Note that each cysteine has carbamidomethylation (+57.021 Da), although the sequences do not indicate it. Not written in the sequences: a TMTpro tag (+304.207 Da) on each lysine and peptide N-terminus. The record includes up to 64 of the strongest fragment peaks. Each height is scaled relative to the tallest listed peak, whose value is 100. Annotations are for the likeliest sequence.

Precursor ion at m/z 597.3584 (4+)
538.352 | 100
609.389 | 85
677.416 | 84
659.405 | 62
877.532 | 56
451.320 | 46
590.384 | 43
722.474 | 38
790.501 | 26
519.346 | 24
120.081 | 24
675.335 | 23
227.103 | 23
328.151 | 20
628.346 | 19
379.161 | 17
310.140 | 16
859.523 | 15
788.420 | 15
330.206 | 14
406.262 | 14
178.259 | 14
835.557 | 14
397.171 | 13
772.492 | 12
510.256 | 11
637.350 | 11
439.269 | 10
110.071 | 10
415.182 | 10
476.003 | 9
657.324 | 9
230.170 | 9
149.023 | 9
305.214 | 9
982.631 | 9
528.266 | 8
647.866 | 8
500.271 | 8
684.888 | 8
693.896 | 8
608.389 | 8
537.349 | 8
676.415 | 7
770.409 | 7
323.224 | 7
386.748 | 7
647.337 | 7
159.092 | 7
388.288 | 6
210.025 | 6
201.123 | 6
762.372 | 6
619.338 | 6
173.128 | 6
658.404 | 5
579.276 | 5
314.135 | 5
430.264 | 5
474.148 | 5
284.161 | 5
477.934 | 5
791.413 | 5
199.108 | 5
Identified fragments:
451.320,y_1 +K
538.352,y_2 +S
609.389,y_3 +A
722.474,y_4 +I
835.557,y_5 +I
982.631,y_6 +F
406.262,b_1 +T
519.346,b_2 +L
590.384,b_3 +A
677.416,b_4 +S
790.501,b_5 +L
877.532,b_6 +S
659.405,b_4-H2O
772.492,b_5-H2O
859.523,b_6-H2O
173.128,internal SL-CO
199.108,internal PE-CO
201.123,internal SL
227.103,internal PE
310.140,internal PET-H2O
314.135,internal SPE
328.151,internal PET
415.182,internal SPET
528.266,internal PETSL
675.335,internal PETSLF
120.081,imm(F)
305.214,cleaved tag
Proposed peptide: TLASLSPETSLFIIASK (99%)
PTMs: only the fixed ones
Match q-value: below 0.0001
Neutral mass: 2385.404 Da
Order taken from the database: P7-L11

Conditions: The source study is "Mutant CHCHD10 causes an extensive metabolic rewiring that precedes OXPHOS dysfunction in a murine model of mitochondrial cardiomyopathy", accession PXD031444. The sample was sourced from Mus musculus. The peptides result from digestion with trypsin. Fragment spectra were generated by HCD and measured on Orbitrap Fusion Lumos.